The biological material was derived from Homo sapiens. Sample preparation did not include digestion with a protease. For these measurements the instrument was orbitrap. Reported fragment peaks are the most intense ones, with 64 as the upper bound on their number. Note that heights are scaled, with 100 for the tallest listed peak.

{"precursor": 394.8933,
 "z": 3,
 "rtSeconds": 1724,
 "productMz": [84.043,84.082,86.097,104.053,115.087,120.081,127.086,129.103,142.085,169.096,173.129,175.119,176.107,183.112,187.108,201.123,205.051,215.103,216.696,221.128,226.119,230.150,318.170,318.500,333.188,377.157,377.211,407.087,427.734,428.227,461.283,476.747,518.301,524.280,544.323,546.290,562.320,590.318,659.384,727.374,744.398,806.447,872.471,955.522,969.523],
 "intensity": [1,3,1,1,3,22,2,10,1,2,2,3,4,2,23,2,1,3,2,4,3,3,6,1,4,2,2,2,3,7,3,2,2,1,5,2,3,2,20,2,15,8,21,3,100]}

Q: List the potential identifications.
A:
* FTKFPTKTGR (near certain, 99%)

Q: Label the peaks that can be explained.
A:
  84.082 immonium K-NH3
  120.081 immonium F
  175.119 y1
  221.128 a2
  333.188 y3
  461.283 y4
  518.301 y9^2
  524.280 b4
  544.323 y5-H2O
  659.384 y6
  806.447 y7